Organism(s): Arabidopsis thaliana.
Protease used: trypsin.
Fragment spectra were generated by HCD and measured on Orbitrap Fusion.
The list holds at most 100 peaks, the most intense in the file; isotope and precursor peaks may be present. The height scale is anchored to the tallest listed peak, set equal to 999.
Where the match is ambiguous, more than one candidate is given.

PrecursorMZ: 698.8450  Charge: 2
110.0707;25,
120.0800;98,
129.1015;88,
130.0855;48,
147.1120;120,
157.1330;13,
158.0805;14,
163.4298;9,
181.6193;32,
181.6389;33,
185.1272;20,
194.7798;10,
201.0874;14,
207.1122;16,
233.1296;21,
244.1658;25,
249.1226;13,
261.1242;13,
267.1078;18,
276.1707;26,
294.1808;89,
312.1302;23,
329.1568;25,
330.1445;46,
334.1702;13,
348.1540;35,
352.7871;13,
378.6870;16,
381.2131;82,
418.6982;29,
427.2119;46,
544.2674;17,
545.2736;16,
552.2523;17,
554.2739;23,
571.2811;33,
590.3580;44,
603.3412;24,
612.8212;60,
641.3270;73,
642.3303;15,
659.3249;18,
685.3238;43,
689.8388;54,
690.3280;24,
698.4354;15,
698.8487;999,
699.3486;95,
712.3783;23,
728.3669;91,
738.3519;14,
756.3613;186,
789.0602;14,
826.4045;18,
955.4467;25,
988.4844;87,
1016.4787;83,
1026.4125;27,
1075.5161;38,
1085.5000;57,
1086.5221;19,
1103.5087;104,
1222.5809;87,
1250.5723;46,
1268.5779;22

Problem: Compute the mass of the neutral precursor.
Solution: 1395.675 Da; that is (m/z − 1.00728) times 2.

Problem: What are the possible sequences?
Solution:
1. GDRIENAPYSFK - 99%

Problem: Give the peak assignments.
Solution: [(698.85, "parent++"), (756.36, "b7"), (147.11, "y1"), (1103.51, "b10"), (120.08, "immonium F"), (699.35, "parent++ M+1"), (728.37, "a7"), (294.18, "y2"), (129.10, "y1-H2O"), (988.48, "a9"), (1222.58, "a11"), (1016.48, "b9"), (381.21, "y3"), (641.33, "y5"), (612.82, "y10++"), (1085.50, "b10-H2O"), (689.84, "parent-H2O++"), (130.09, "y1-NH3"), (1250.57, "b11"), (427.21, "b8++"), (330.14, "int. PYS-H2O"), (685.32, "b6"), (1075.52, "a10"), (348.15, "int. PYS"), (571.28, "b5"), (418.70, "b8-NH3++"), (276.17, "y2-H2O"), (329.16, "b3"), (955.45, "y8"), (690.33, "parent-NH3++"), (312.13, "b3-NH3"), (233.13, "int. PY-CO"), (826.40, "y7"), (544.27, "y4"), (552.25, "b10++"), (378.69, "b7++"), (642.33, "y5 M+1"), (738.35, "b7-H2O"), (261.12, "int. PY")]

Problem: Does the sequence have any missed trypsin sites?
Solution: The sequence shows 1: after R3.

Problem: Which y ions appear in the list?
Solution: y1, y2, y3, y4, y5, y7, y8 and y10.